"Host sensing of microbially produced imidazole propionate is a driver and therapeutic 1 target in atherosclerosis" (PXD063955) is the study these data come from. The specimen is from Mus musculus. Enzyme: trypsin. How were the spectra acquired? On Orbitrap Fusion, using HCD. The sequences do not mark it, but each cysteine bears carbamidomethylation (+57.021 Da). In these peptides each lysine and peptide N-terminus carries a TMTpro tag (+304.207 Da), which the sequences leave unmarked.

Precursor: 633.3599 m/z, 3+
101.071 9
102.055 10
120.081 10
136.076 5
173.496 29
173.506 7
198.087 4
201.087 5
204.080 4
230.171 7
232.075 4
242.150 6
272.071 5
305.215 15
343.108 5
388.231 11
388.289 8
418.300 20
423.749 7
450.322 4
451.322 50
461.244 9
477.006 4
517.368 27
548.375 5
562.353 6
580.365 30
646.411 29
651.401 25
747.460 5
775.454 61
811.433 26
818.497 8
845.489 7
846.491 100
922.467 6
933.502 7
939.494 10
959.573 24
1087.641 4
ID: LVEEAIQCAEK (99%)
PTMs: only the fixed ones; Elemental formula: C70[13C]14H142N16[15N]4O26S; Monoisotopic mass: 1897.0476 Da; Protein: Enoyl-CoA hydratase, mitochondrial (Echs1, Q8BH95); Precursor neutral mass: 1897.058 Da; Stretches of unproven order: none
Peak identities: 101.071 is imm. Q; 102.055 is imm. E; 201.087 is internal EA; 204.080 is internal CA-CO; 232.075 is internal CA; 242.150 is internal IQ; 305.215 is tag ion; 418.300 is b1; 451.322 is y1; 461.244 is y5-H2O++; 517.368 is b2; 562.353 is y2-H2O; 580.365 is y2; 646.411 is b3; 651.401 is y3; 747.460 is a4; 775.454 is b4; 811.433 is y4; 818.497 is a5; 846.491 is b5; 922.467 is y5-NH3; 939.494 is y5; 959.573 is b6; 1087.641 is b7